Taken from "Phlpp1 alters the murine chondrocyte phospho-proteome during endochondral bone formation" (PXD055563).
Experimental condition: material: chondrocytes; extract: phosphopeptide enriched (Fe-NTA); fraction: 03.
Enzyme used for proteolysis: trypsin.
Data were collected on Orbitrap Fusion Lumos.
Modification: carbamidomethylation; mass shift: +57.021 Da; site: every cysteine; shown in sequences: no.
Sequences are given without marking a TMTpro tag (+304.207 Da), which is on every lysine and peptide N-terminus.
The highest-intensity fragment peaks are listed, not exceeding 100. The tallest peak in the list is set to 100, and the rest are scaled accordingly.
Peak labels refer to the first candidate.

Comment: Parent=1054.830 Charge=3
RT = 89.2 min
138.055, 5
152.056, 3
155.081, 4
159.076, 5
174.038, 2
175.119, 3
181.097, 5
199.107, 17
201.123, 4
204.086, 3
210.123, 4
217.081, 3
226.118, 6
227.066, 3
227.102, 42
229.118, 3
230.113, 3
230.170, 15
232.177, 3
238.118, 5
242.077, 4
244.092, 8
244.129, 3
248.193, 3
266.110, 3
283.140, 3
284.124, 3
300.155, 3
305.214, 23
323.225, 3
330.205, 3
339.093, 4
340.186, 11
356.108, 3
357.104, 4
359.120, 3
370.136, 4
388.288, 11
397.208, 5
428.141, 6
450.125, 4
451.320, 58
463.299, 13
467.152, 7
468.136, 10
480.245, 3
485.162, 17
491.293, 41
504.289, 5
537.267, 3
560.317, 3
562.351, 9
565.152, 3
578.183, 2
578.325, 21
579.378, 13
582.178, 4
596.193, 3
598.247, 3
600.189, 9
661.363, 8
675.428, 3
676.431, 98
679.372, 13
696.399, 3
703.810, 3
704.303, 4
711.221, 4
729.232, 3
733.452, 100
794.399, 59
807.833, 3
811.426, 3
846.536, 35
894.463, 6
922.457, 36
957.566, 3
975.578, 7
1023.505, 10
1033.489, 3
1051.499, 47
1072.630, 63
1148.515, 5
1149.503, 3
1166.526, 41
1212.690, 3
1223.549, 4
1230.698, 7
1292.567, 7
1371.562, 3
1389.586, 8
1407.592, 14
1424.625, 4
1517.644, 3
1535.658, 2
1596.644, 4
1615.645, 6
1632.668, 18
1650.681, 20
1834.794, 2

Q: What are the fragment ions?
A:
y1 +K: 451.32
y2 +Q: 579.38
y3 +P: 676.43
y4 +G: 733.45
y5 +L: 846.54
y6 +E: 975.58
y7 +P: 1072.63
y9 +GT: 1230.70
b1 +W: 491.29
b2 +S: 578.33
b3 +T: 679.37
b4 +D: 794.40
b5 +Q: 922.46
b6 +E: 1051.50
b7 +D: 1166.53
b8 +G: 1223.55
y2-NH3: 562.35
y3-NH3++: 330.21
y6-H2O: 957.57
y9-H2O: 1212.69
b2-H2O: 560.32
b3-H2O: 661.36
b6-H2O: 1033.49
b7-H2O: 1148.52
b7-NH3: 1149.50
b9-H3PO4: 1292.57
b10-H3PO4: 1407.59
b11-H3PO4: 1535.66
b12-H3PO4: 1650.68
b14-H3PO4: 1834.79
a1: 463.30
a5: 894.46
a6: 1023.51
GP internal: 155.08
GT internal: 159.08
TP-H2O internal: 181.10
TP internal: 199.11
DL-CO internal: 201.12
TD internal: 217.08
PQ internal: 226.12
PE internal: 227.10
DL internal: 229.12
AGT internal: 230.11
DQ internal: 244.09
GPQ internal: 283.14
DLA internal: 300.16
PEL internal: 340.19
DQD internal: 359.12
PELG internal: 397.21
intact tag: 305.21

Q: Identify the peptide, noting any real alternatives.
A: WSTDQEDGS[Phospho]DQDLAGTPELGPQK (99%)